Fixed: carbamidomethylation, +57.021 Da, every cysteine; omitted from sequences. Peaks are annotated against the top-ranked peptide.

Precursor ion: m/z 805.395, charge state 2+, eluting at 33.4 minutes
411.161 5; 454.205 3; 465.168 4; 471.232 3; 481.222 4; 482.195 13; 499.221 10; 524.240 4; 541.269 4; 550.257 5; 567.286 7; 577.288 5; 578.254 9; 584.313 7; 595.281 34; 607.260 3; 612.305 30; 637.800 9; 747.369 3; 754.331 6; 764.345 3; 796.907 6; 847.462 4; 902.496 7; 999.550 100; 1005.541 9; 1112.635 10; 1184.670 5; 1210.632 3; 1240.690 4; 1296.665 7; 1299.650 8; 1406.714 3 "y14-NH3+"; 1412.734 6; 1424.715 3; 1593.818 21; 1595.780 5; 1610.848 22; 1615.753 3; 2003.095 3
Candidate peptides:
1. DAQSGFGTAAVIVMDK | possible
2. GYGPPVDTRAASFDR picked at isotope +1 | unlikely
The evidence is split between these peptides.
Apparently also in the isolation window: AANNGALPPDLSLMVK, 2+, precursor 805.93. Ions: 902.50 (y8+), 999.55 (y9+), 1112.64 (y10+), 1240.69 (y12+)

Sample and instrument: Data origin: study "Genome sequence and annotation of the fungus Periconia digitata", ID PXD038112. The sample under study is from Periconia digitata. The sample: strain: Y3 (CNCM I-4278); material: mycelium. The digesting enzyme was trypsin. Run on timsTOF Pro.